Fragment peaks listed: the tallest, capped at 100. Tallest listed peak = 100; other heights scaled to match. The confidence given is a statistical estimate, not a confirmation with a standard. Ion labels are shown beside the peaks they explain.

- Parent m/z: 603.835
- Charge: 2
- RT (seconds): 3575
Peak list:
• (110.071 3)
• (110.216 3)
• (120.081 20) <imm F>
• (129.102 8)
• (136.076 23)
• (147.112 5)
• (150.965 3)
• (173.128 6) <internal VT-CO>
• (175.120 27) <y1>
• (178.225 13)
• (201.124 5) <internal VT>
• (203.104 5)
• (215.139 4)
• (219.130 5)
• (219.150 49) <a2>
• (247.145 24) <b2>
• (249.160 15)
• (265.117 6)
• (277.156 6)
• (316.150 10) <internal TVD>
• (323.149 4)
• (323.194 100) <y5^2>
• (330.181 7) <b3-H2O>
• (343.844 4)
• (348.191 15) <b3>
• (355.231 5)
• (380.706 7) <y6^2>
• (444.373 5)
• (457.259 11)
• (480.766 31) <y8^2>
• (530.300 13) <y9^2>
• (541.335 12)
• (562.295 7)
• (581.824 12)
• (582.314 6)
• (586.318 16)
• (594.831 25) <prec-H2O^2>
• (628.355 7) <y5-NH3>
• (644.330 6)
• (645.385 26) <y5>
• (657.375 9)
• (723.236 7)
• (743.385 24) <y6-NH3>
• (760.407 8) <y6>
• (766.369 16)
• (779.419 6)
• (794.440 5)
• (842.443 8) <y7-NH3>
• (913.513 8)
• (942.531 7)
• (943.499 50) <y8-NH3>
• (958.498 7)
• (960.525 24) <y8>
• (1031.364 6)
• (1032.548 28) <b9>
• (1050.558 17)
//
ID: FVTVDSNLRR, probability 99%
Mods: none | Formula: C52H87N17O16 | Cleavages seen: 6 of 9 | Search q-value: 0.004 | Source protein: Alpha-2-macroglobulin (A2M, Q7SIH1) | Observed mass: 1205.655 Da | Peptide ends: one end was not made by the enzyme | Residues the ladder does not order: S6-R9

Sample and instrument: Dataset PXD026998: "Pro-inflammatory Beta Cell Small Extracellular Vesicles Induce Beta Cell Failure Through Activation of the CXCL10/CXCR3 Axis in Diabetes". The biological material was derived from Mus musculus. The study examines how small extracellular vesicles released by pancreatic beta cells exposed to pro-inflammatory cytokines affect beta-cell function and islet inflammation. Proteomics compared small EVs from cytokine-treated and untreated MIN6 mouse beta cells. Sample details: strain: MIN6; material: small extracellular vesicles from beta cells; treatment: pro-inflammatory cytokines. Digestion enzyme: trypsin. Spectra were acquired by HCD fragmentation; the instrument was Orbitrap Fusion Lumos.